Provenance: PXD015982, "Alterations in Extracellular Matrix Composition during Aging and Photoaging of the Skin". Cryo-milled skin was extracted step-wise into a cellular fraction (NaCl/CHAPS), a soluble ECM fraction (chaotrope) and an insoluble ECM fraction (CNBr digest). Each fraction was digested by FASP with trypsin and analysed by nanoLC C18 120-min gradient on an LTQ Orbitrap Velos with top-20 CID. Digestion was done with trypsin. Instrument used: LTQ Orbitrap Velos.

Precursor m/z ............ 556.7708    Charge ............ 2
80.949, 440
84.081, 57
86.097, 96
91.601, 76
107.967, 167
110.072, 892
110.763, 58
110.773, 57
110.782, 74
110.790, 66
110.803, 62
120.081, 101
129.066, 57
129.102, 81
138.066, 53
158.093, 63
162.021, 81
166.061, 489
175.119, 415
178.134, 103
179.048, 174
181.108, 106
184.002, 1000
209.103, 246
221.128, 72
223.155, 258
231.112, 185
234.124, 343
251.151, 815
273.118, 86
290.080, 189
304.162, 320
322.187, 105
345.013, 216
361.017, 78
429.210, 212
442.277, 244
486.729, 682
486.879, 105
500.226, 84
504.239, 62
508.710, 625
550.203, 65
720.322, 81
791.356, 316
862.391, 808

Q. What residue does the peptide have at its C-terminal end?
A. Arginine (R).

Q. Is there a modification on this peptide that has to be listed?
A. No reportable modification.

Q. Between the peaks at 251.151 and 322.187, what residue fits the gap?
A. A difference of 71.036 is observed; it matches alanine (A), residue mass 71.037.

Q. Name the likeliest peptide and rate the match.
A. LHAASEAEER (99%)

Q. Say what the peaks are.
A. 175.119 [y1], 304.162 [y2], 504.239 [y4], 720.322 [y6], 791.356 [y7], 862.391 [y8], 500.226 [y9(2+)], 251.151 [b2], 322.187 [b3], 158.093 [y1-NH3], 223.155 [a2], 86.097 [immonium L/I], 110.072 [immonium H]

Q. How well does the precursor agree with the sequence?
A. The error is +1.1 ppm relative to the theoretical m/z of 556.7702.

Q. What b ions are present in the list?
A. b2 and b3.